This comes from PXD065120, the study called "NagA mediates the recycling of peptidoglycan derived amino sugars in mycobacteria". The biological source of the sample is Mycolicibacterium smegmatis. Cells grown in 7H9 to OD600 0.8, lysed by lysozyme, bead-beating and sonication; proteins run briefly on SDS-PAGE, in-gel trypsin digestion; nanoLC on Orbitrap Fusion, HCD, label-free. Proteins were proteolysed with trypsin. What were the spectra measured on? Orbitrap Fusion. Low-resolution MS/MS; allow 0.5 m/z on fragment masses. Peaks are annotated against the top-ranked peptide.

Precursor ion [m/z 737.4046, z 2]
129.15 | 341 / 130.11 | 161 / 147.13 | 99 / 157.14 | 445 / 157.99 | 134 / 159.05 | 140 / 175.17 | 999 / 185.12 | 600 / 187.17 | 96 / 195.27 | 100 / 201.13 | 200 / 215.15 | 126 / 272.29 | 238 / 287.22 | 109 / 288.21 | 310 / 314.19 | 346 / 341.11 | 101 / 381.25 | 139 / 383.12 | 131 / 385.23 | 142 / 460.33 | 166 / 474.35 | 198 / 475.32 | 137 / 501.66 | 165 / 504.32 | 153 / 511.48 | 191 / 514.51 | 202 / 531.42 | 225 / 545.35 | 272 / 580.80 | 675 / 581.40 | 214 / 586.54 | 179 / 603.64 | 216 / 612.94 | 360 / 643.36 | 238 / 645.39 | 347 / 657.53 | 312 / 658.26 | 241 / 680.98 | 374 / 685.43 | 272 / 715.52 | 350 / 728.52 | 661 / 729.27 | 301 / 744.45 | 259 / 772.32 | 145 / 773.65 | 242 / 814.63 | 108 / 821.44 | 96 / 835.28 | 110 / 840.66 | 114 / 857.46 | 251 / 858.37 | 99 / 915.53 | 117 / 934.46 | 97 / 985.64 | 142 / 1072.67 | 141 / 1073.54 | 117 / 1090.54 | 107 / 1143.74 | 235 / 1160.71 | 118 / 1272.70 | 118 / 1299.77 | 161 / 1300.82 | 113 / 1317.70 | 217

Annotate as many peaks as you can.
175.17: y1 +R
531.42: y4 +SLR
381.25: y6(2+) +TE
545.35: y9(2+) +SQL
1160.71: y10 +A
580.80: y10(2+)
645.39: y11(2+) +E
680.98: y12(2+) +A
185.12: b2 +LA
314.19: b3 +E
385.23: b4 +A
1299.77: b12
643.36: y5-NH3
744.45: y6-NH3
985.64: y8-NH3
1272.70: y11-NH3
157.14: a2
685.43: a7
915.53: a9
1143.74: b11 or y10-NH3
728.52: prec-H2O(2+)
729.27: prec-NH3(2+)
1300.82: b12 13C

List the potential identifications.
LAEASQLTESLRR, probability 0.99

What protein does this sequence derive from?
Uncharacterized protein (MSMEI_3860, I7FNN4), residues 162 to 174 (not unique: other genes encoding it, 1).

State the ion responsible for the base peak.
The identity of the m/z 175.17 peak is y1: the last residue (R), charge 1+.